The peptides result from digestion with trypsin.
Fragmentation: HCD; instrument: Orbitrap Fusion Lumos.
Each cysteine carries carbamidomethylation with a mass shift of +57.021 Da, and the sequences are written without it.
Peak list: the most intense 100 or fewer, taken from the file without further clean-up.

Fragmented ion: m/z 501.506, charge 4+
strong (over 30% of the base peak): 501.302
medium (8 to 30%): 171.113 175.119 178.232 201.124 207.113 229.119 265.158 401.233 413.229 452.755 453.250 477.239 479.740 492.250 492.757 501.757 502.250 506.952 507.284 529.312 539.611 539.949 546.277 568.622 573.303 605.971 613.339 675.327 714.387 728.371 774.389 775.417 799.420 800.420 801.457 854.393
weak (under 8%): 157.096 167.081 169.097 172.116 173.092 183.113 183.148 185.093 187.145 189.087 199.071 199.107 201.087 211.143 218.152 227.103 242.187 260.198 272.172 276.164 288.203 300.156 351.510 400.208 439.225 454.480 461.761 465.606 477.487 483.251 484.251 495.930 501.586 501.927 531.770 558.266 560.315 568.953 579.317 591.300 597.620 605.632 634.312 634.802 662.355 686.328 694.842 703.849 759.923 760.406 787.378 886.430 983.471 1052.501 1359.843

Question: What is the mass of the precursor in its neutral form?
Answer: 2001.995 Da. Working: subtract the proton mass 1.00728 from the m/z, then multiply by 4.

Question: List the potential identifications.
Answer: GLESPLKKS[+79.9663]PSADSIHTR
Conf.: 0.85
Not ruled out: GLES[+79.9663]PLKKSPSADSIHTR - 0.10
Too few site-determining ions to place the modification firmly.

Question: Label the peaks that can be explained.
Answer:
mz,ion
171.11,b2+
172.12,b2+ iso1
175.12,y1+
207.11,y3++
276.16,y2+
300.16,b3+
400.21,y7++
413.23,y3+
483.25,y9-H2O++
492.25,y9++
539.61,y14+++
539.95,y14+++ iso1
568.62,y15+++
568.95,y15+++ iso1
579.32,b6-H2O+
613.34,y5+
694.84,y12-H2O++
703.85,y12++
728.37,y6+
759.92,y14-H3PO4++
787.38,b15-NH3++
799.42,y7+
800.42,y7+ iso1
886.43,y8+
983.47,y9+
1052.50,y10-H3PO4+

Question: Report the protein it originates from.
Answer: Phosphatidylinositide phosphatase SAC2 (Inpp5f, Q8CDA1), residues 933 to 950.

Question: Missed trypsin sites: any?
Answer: Missed cleavage count: 2; located after K7 and K8.